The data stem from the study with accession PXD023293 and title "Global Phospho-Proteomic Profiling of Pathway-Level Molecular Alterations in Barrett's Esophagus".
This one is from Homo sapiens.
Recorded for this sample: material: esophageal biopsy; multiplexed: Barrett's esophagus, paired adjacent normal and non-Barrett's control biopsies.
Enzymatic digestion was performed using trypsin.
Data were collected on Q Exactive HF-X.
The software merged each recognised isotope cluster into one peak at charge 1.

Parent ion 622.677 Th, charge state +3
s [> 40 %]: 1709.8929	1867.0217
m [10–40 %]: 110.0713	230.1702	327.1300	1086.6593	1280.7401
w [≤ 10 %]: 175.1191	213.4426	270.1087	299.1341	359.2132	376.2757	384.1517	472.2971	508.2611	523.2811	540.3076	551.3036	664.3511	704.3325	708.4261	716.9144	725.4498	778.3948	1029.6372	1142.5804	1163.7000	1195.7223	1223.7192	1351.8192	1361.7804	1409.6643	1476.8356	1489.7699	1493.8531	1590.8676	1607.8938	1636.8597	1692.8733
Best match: (+229.16)-SEFANLRAENEK(+229.16)
Estimated confidence: strong
Calculated monoisotopic mass: 1865.0049 Da
Protein: Coiled-coil domain-containing protein 90B, mitochondrial (CCDC90B, Q9GZT6)
Protein positions: 132-143
Organism: Homo sapiens
Stretches of unproven order: S1-A4, L6-E11
Annotated peaks:
376.2757,y1
664.3511,b4
778.3948,b5
551.3036,b8-NH3++
230.1702,tag ion